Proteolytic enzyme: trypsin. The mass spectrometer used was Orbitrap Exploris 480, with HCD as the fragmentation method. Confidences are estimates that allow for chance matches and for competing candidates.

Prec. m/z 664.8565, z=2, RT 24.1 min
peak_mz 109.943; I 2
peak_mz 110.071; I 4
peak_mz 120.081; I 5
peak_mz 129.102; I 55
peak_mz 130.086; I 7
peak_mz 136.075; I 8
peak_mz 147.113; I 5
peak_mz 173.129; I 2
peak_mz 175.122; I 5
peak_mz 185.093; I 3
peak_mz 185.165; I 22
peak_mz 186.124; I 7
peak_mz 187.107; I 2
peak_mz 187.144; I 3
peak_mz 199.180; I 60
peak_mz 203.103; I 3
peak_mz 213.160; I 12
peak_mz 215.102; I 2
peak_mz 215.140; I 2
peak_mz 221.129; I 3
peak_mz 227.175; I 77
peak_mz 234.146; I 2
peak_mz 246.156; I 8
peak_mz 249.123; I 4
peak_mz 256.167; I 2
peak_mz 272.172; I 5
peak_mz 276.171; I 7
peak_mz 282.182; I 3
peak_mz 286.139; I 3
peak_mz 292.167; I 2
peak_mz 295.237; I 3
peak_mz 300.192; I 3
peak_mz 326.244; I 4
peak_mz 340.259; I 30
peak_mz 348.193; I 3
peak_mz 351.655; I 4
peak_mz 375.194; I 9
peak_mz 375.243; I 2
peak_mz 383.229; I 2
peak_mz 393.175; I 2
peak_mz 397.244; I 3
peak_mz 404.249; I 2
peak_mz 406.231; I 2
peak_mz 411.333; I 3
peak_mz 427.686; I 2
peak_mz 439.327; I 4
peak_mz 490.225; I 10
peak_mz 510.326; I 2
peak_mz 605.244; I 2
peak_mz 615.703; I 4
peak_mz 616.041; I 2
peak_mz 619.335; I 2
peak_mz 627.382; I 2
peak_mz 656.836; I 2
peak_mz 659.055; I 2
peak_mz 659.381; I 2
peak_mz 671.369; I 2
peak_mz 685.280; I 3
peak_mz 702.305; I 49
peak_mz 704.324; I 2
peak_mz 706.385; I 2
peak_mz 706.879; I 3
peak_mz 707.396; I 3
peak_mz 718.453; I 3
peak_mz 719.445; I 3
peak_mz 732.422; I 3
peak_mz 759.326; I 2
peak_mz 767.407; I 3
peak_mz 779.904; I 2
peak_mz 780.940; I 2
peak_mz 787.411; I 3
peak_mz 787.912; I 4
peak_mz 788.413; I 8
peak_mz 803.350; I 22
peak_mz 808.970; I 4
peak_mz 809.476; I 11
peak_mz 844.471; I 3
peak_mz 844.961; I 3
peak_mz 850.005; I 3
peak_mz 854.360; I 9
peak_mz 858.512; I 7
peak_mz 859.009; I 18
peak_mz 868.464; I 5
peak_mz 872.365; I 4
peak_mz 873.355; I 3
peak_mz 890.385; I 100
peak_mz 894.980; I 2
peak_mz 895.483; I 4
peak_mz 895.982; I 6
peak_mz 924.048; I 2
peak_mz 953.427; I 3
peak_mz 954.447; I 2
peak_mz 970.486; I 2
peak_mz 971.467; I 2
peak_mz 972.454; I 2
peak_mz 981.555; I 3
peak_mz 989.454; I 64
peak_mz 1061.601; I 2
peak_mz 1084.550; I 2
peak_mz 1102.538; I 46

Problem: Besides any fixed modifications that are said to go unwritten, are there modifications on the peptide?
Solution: None.

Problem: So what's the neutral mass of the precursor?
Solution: Taking the proton mass 1.00728 off the m/z and then multiplying by 2 gives 1327.698 Da.

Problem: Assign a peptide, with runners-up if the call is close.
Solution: LIIVSTPDDEAR (prob. 99%)

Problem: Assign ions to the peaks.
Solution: y2 +AR (246.156), y3 +E (375.194), y4 +D (490.225), y6 +PD (702.305), y6 2+ (351.655), y7 +T (803.350), y8 +S (890.385), y9 +V (989.454), y10 +I (1102.538), b2 +LI (227.175), b3 +I (340.259), b4 +V (439.327), y6-NH3 (685.280), y7-H2O 2+ (393.175), y8-H2O (872.365), y8-NH3 (873.355), a2 (199.180), a4 (411.333), int(IV-CO) (185.165), int(VS) (187.107), int(IV) (213.160), int(IVS-H2O) (282.182), int(STP) (286.139), int(IVS) (300.192), int(IIV) (326.244)